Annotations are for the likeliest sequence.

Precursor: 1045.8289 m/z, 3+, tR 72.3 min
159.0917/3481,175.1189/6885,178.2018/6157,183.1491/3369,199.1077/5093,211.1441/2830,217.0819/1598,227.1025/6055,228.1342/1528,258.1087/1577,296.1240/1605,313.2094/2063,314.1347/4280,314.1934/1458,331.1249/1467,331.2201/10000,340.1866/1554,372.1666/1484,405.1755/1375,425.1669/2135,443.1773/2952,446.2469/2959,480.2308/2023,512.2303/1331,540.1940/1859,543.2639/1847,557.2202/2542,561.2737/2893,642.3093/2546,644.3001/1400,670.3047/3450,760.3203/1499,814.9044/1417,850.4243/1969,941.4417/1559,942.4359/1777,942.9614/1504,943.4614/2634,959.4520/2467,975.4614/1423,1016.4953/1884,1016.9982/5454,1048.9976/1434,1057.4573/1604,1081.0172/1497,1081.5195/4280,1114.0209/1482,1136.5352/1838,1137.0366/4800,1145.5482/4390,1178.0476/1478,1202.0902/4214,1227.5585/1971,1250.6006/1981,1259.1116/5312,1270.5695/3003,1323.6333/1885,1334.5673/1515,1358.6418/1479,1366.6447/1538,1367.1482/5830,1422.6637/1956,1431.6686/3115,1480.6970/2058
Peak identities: y_1 175.12, y_2 331.22, y_3 446.25, y_4 561.27, y_8++ 512.23, b_2 211.14, b_3 340.19, b_6 670.30, y_2-H2O 313.21, y_2-NH3 314.19, y_4-H2O 543.26, y_6-NH3 760.32, y_8-CH4SO 959.45, y_8-CH4SO++ 480.23, y_12-NH3 1334.57, a_2 183.15, a_6 642.31, internal-IGG 228.13, internal-PES-H2O 296.12, internal-PES 314.13, internal-SEN 331.12, internal-WAN 372.17, internal-QEF 405.18, internal-PESE 443.18, internal-PESEN 557.22, immonium W 159.09
Ranked matches: {"LPESENLQEFWANLIGGVDM[Oxidation]VTDDDRR": 0.90}
Elemental formula: C134H207N37O48S | Precursor error: +1.1 ppm | Intensity explained: 41% | Protein match: Fatty acid synthase (Fasn, P19096) | Location: 13-39 | Protein's organism: Mus musculus | Neutral mass: 3134.465 Da

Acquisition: The sample was obtained from Mus musculus. The sample: run type: fraction series; material: liver; genotype: Hlcs floxed; time: 24 h fasted; tmt mix: eGFP-injected control and iCre-injected Hlcs liver knockout; fraction: 1. Peptides were produced with trypsin as the protease. Run on Orbitrap Fusion Lumos, fragmented with HCD.